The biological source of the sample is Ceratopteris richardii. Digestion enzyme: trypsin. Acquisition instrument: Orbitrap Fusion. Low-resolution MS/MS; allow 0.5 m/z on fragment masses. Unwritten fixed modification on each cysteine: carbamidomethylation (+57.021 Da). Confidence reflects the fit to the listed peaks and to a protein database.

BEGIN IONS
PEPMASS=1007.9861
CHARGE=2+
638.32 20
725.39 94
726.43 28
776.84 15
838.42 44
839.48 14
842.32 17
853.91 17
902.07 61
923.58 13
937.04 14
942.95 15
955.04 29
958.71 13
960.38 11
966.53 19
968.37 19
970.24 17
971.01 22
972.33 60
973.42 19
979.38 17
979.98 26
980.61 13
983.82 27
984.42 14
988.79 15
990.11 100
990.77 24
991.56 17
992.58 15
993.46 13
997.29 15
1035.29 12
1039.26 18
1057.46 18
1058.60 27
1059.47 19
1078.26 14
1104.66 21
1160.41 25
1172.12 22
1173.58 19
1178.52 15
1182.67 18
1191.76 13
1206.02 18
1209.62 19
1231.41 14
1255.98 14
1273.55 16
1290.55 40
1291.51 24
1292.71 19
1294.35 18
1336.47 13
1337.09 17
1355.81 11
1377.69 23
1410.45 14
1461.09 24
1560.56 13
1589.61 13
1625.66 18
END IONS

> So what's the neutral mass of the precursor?
In daltons, 2013.958, from (m/z − 1.00728) × 2.

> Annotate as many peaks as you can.
y6 725.39, y15++ 902.07, y7 838.42, b11 1290.55, y6 iso1 726.43, y9 1058.60, b11 iso1 1291.51, b12 1377.69, y5 638.32, y9 iso1 1059.47, y7 iso1 839.48

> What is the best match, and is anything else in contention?
IVVDQCQNGYISTFSQR
Match probability: 0.99

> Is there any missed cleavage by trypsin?
Missed cleavages: none.

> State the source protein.
DUF2470 domain-containing protein (KP509_19G075100, A0A8T2SPV9), residues 95 to 111.

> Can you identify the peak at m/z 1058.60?
At m/z 1058.60: y9, corresponding to the last 9 residues (GYISTFSQR), charge 1+.